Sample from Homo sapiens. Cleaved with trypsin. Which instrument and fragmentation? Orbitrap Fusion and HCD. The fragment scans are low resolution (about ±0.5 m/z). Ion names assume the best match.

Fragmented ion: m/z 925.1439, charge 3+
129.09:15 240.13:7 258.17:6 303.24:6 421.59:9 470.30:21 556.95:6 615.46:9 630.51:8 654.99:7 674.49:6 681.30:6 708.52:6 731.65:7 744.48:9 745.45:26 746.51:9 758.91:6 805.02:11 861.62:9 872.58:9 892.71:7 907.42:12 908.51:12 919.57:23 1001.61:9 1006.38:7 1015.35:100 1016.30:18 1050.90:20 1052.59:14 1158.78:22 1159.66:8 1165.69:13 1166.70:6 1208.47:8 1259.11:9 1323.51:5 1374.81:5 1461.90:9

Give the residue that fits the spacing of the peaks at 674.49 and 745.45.
Difference 70.96, in line with alanine (A) (residue mass 71.04).

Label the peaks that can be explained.
y3 +GVK (303.24); y6 +AQL (615.46); y7 +E (744.48); y8 +K (872.58); y9 +E (1001.61); y11^2 +EE (630.51); y12 +D (1374.81); y13 +S (1461.90); y13^2 (731.65); y14^2 +F (805.02); y15^2 +L (861.62); y18^2 +PPL (1015.35); y19^2 +A (1050.90); y21^2 +SE (1158.78); y22^2 +V (1208.47); y23^2 +T (1259.11); y24^2 +E (1323.51); b2 +KE (258.17); b6 (674.49); b7 +A (745.45); b8^2 +P (421.59); b9^2 +P (470.30); b10 +L (1052.59); b11 +L (1165.69); y1-H2O (129.09); b2-H2O (240.13); precursor-H2O^3 (919.57); b7 13C (746.51); b11 13C (1166.70)

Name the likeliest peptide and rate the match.
KETVSEAPPLLFSDEEEKEAQLGVK
Conf.: 99%
Also possible: none